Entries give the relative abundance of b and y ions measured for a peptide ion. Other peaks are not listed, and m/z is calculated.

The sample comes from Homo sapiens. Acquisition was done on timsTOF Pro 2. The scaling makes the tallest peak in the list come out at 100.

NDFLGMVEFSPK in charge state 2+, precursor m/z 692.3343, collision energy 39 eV
#1 peak_mz:244.166, i:67, assignment:y2
#2 peak_mz:377.146, i:71, assignment:b3
#3 peak_mz:547.251, i:37, assignment:b5
#4 peak_mz:607.309, i:28, assignment:y5
#5 peak_mz:706.377, i:49, assignment:y6
#6 peak_mz:837.417, i:40, assignment:y7
#7 peak_mz:894.439, i:100, assignment:y8
#8 peak_mz:1007.523, i:36, assignment:y9
#9 peak_mz:1154.591, i:28, assignment:y10

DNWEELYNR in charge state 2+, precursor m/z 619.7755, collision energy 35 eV
#1 peak_mz:416.156, i:62, assignment:b3
#2 peak_mz:452.225, i:87, assignment:y3
#3 peak_mz:545.199, i:45, assignment:b4
#4 peak_mz:565.309, i:84, assignment:y4
#5 peak_mz:694.352, i:100, assignment:y5
#6 peak_mz:823.394, i:74, assignment:y6
#7 peak_mz:1009.474, i:44, assignment:y7

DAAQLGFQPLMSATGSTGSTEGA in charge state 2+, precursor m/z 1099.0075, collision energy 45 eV
#1 peak_mz:258.108, i:92, assignment:b3
#2 peak_mz:377.167, i:58, assignment:y4
#3 peak_mz:464.199, i:56, assignment:y5
#4 peak_mz:499.251, i:84, assignment:b5
#5 peak_mz:521.220, i:97, assignment:y6
#6 peak_mz:556.273, i:68, assignment:b6
#7 peak_mz:622.268, i:85, assignment:y7
#8 peak_mz:703.341, i:66, assignment:b7
#9 peak_mz:709.300, i:100, assignment:y8
#10 peak_mz:766.321, i:76, assignment:y9
#11 peak_mz:831.400, i:92, assignment:b8
#12 peak_mz:867.369, i:45, assignment:y10
#13 peak_mz:938.406, i:59, assignment:y11
#14 peak_mz:1025.438, i:80, assignment:y12
#15 peak_mz:1041.536, i:56, assignment:b10
#16 peak_mz:1172.577, i:35, assignment:b11
#17 peak_mz:1431.694, i:73, assignment:b14

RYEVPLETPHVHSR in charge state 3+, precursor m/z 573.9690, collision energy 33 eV
#1 peak_mz:320.172, i:42, assignment:b2
#2 peak_mz:323.171, i:36, assignment:b5^2+
#3 peak_mz:366.699, i:45, assignment:y6^2+
#4 peak_mz:399.210, i:36, assignment:y3
#5 peak_mz:417.222, i:42, assignment:y7^2+
#6 peak_mz:444.235, i:32, assignment:b7^2+
#7 peak_mz:449.214, i:49, assignment:b3
#8 peak_mz:498.278, i:100, assignment:y4
#9 peak_mz:538.286, i:8, assignment:y9^2+
#10 peak_mz:543.285, i:77, assignment:b9^2+
#11 peak_mz:548.283, i:56, assignment:b4
#12 peak_mz:586.812, i:41, assignment:y10^2+
#13 peak_mz:635.337, i:18, assignment:y5
#14 peak_mz:636.346, i:5, assignment:y11^2+
#15 peak_mz:661.349, i:39, assignment:b11^2+
#16 peak_mz:732.390, i:40, assignment:y6
#17 peak_mz:758.420, i:40, assignment:b6
#18 peak_mz:833.438, i:29, assignment:y7
#19 peak_mz:887.462, i:34, assignment:b7
#20 peak_mz:962.480, i:24, assignment:y8
#21 peak_mz:988.510, i:30, assignment:b8
#22 peak_mz:1172.617, i:38, assignment:y10